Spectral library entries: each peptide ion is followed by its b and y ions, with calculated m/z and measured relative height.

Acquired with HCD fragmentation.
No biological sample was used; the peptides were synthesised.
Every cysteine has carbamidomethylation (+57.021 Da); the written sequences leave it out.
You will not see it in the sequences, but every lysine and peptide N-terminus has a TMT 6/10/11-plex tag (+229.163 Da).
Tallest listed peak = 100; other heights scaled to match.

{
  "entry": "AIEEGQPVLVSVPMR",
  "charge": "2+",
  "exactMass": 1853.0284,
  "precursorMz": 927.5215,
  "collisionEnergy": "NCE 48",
  "peakList": [[175.119, 45, "y1+"], [301.207, 100, "b1+"], [306.159, 3, "y2+"], [403.212, 31, "y3+"], [414.291, 41, "b2+"], [502.281, 9, "y4+"], [543.334, 41, "b3+"], [589.313, 10, "y5+"], [672.377, 31, "b4+"], [688.381, 6, "y6+"], [729.398, 25, "b5+"], [801.465, 4, "y7+"], [857.457, 53, "b6+"], [954.509, 4, "b7+"], [997.586, 8, "y9+"], [1053.578, 5, "b8+"], [1182.666, 3, "y11+"], [1311.709, 4, "y12+"], [1440.752, 2, "y13+"]]
}

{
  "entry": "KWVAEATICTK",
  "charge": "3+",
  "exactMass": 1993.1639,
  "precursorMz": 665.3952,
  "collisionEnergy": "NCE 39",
  "peakList": [[294.218, 29, "b1++"], [319.181, 6, "y3++"], [375.723, 1, "y4++"], [376.276, 42, "y1+"], [387.257, 56, "b2++"], [436.792, 68, "b3++"], [472.310, 46, "b4++"], [477.323, 46, "y2+"], [536.831, 100, "b5++"], [572.350, 60, "b6++"], [587.428, 15, "b1+"], [622.874, 43, "b7++"], [637.354, 72, "y3+"], [679.416, 5, "b8++"], [750.438, 21, "y4+"], [759.431, 2, "b9++"], [773.507, 6, "b2+"], [851.486, 14, "y5+"], [872.576, 6, "b3+"], [922.523, 10, "y6+"], [943.613, 5, "b4+"], [1051.566, 5, "y7+"], [1072.656, 7, "b5+"], [1122.603, 8, "y8+"], [1143.693, 5, "b6+"], [1221.671, 2, "y9+"], [1244.740, 3, "b7+"], [1407.750, 1, "y10+"]]
}

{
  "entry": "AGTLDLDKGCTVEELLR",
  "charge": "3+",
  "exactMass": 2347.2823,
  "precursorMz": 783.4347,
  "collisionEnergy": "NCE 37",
  "peakList": [[175.119, 74, "y1+"], [288.203, 8, "y2+"], [301.207, 28, "b1+"], [358.229, 13, "b2+"], [401.287, 28, "y3+"], [459.276, 19, "b3+"], [530.330, 25, "y4+"], [572.361, 13, "b4+"], [636.882, 20, "b8++"], [659.372, 9, "y5+"], [665.393, 12, "b9++"], [687.387, 75, "b5+"], [717.403, 100, "y10++"], [745.408, 13, "b10++"], [758.441, 8, "y6+"], [774.916, 14, "y11++"], [795.932, 23, "b11++"], [800.472, 9, "b6+"], [831.458, 68, "y12++"], [845.466, 15, "b12++"], [859.488, 9, "y7+"], [888.972, 9, "y13++"], [909.987, 36, "b13++"], [915.498, 54, "b7+"], [945.514, 6, "y14++"], [974.509, 55, "b14++"], [996.038, 5, "y15++"], [1019.519, 7, "y8+"], [1024.548, 18, "y16++"], [1031.051, 16, "b15++"], [1076.541, 19, "y9+"], [1087.593, 27, "b16++"], [1433.798, 4, "y10+"]]
}

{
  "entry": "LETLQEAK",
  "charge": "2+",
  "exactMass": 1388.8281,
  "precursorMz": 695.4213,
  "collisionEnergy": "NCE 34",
  "peakList": [[343.254, 88, "b1+"], [376.276, 87, "y1+"], [447.313, 99, "y2+"], [472.297, 100, "b2+"], [573.345, 77, "b3+"], [576.355, 54, "y3+"], [704.414, 57, "y4+"], [814.487, 41, "b5+"], [817.498, 33, "y5+"], [918.546, 37, "y6+"], [943.530, 43, "b6+"], [1014.567, 16, "b7+"], [1047.588, 30, "y7+"]]
}